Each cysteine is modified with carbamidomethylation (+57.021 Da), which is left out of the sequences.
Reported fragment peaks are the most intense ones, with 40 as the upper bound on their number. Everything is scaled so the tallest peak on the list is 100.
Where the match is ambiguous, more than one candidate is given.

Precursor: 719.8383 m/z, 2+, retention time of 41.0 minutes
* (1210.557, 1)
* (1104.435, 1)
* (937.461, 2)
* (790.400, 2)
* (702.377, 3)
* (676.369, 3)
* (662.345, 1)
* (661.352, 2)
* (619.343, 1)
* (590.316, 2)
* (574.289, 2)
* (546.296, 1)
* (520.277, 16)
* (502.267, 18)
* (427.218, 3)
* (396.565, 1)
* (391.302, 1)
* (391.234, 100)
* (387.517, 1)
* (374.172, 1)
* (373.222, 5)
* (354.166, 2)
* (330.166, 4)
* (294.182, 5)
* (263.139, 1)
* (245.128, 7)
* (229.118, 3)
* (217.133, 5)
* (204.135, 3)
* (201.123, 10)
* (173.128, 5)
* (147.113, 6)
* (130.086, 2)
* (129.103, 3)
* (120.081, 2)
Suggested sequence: LDSGEFEATDAVGK
Confidence: firm
Mods: none; Formula: C61H95N15O25; Precursor error: -0.2 ppm; Share of listed intensity explained: 17%; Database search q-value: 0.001; Protein match: Thioredoxin reductase aclD (aclD, Q2UPB5); Organism: Aspergillus oryzae; Precursor neutral mass: 1437.662 Da
Fragment matches:
* (1210.557, 1) y12
* (1104.435, 1) ?
* (937.461, 2) y9
* (790.400, 2) y8
* (702.377, 3) ?
* (676.369, 3) ?
* (662.345, 1) ?
* (661.352, 2) y7
* (619.343, 1) ?
* (590.316, 2) y6
* (574.289, 2) ?
* (546.296, 1) ?
* (520.277, 16) ?
* (502.267, 18) ?
* (427.218, 3) ?
* (396.565, 1) ?
* (391.302, 1) ?
* (391.234, 100) ?
* (387.517, 1) ?
* (374.172, 1) ?
* (373.222, 5) ?
* (354.166, 2) ?
* (330.166, 4) ?
* (294.182, 5) ?
* (263.139, 1) ?
* (245.128, 7) ?
* (229.118, 3) b2
* (217.133, 5) ?
* (204.135, 3) y2
* (201.123, 10) a2
* (173.128, 5) ?
* (147.113, 6) y1
* (130.086, 2) y1-NH3
* (129.103, 3) y1-H2O
* (120.081, 2) immonium F

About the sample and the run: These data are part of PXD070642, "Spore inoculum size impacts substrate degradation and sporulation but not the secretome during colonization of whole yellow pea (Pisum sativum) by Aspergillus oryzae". Organisms in this study: Lathyrus oleraceus and Aspergillus oryzae RIB40. Sample details: material: aqueous extract of colonized pea; time: 7 days; medium: whole yellow pea (solid-state fermentation). Digestion protease: trypsin. Acquisition was done on Orbitrap Exploris 480.